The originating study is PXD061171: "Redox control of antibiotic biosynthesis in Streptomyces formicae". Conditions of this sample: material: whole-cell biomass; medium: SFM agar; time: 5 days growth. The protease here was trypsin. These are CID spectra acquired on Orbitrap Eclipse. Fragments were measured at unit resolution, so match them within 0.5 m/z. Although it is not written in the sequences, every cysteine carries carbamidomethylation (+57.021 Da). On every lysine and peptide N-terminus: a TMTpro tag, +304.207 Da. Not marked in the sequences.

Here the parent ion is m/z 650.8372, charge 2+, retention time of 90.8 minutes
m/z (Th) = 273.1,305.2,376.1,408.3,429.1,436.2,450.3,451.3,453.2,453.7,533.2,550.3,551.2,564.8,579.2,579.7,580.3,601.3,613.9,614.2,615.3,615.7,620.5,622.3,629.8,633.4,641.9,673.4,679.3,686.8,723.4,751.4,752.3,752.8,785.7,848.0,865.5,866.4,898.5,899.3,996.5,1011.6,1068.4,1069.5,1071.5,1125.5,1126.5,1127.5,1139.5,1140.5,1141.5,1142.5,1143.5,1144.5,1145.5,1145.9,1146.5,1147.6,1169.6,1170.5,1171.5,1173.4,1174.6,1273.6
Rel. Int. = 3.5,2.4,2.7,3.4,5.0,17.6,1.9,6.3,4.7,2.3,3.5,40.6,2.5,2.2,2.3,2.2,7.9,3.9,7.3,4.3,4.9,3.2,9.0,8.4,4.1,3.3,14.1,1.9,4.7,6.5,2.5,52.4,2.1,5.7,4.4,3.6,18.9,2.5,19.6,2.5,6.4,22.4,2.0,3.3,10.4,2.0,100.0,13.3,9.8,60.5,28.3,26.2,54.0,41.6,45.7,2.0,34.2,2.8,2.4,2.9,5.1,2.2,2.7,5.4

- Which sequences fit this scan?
  MWEFLDR
Reliability: 0.99

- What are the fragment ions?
  273.1 -> y(2)-NH3, 408.3 -> a(1), 436.2 -> b(1), 533.2 -> y(4)-NH3, 550.3 -> y(4), 551.2 -> y(4) 13C, 622.3 -> b(2), 641.9 -> prec-H2O(2+), 679.3 -> y(5), 723.4 -> a(3), 751.4 -> b(3), 752.3 -> b(3) 13C, 865.5 -> y(6), 866.4 -> y(6) 13C, 898.5 -> b(4), 899.3 -> b(4) 13C, 1011.6 -> b(5), 1126.5 -> b(6), 1127.5 -> b(6) 13C

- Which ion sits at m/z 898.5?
  Peak m/z 898.5 -> b(4): the first 4 residues (MWEF), charge 1+.